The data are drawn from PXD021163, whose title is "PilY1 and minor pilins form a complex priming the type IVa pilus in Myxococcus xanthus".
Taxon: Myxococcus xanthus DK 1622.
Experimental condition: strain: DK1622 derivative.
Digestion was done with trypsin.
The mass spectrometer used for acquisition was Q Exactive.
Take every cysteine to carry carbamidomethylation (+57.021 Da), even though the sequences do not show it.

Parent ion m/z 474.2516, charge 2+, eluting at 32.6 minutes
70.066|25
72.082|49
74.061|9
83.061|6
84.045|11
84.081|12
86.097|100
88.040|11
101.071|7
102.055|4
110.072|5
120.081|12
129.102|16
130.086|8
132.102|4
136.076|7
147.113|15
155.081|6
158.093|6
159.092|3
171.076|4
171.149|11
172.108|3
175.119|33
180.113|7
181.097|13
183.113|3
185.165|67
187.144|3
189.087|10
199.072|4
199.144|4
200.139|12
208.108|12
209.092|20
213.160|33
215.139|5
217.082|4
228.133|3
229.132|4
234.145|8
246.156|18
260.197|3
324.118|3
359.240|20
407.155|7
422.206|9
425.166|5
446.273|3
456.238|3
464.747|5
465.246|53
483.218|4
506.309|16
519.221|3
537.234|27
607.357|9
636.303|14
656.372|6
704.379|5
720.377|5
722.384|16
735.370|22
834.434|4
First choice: QPDTFLAR [very high, 99%]
PTMs: none
Error: +1.5 ppm
Matched intensity: 49%
Bond coverage: 6 of 7
Protein match: Alpha-2-macroglobulin (MXAN_0585, Q1DES0)
Residues: 321-328
Protein's organism: Myxococcus xanthus
Matched peaks: 70.066 immonium P, 74.061 immonium T, 84.045 immonium Q-NH3, 86.097 immonium L/I, 88.040 immonium D, 101.071 a_1, 120.081 immonium F, 158.093 y_1-NH3, 175.119 y_1, 189.087 internal DT-CO, 199.072 internal DT-H2O, 208.108 b_2-H2O, 209.092 b_2-NH3, 217.082 internal DT, 229.132 y_2-NH3, 246.156 y_2, 324.118 b_3-NH3, 359.240 y_3, 425.166 b_4-NH3, 465.246 precursor-H2O(2+), 506.309 y_4, 607.357 y_5, 704.379 y_6-H2O, 722.384 y_6